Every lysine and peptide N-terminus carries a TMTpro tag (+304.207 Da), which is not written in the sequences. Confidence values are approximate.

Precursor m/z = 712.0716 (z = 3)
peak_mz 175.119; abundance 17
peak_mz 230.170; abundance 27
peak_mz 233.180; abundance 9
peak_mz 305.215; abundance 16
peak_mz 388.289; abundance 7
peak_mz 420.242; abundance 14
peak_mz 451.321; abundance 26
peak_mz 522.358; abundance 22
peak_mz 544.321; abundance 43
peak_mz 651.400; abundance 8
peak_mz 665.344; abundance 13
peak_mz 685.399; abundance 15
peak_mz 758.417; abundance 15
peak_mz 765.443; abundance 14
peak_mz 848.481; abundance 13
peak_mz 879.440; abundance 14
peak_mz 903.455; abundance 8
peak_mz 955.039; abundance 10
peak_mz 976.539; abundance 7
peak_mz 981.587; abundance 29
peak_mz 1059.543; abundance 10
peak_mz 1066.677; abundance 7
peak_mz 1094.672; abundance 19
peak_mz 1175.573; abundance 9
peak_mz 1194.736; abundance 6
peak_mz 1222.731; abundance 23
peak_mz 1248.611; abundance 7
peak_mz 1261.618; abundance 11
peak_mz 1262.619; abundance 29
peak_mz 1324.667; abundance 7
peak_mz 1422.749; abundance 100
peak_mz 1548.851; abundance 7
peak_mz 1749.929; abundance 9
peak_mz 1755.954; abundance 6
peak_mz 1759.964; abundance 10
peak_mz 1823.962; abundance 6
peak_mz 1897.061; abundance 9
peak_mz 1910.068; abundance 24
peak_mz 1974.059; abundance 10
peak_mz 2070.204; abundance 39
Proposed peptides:
* DKEIQM(ox)NEAK (99%)
Modifications: oxidation on M6
Precursor error: +0.4 ppm
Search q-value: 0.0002
Species: Mus musculus
Neutral mass: 2133.193 Da
Peak labels:
- 305.22: whole tag
- 420.24: b1
- 451.32: y1
- 522.36: y2
- 651.40: y3
- 765.44: y4
- 848.48: y5-CH4SO
- 976.54: y6-CH4SO
- 981.59: b3
- 1066.68: a4
- 1094.67: b4
- 1194.74: a5
- 1222.73: b5
- 1548.85: b8-CH4SO

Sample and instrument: Sample from Mus musculus. The sample: strain: C57BL/6J; genotype: wild type; mixed in run: ages 6, 15, 24 and 30 months. Proteins were subjected to digestion with trypsin. Instrument of acquisition: Orbitrap Fusion Lumos.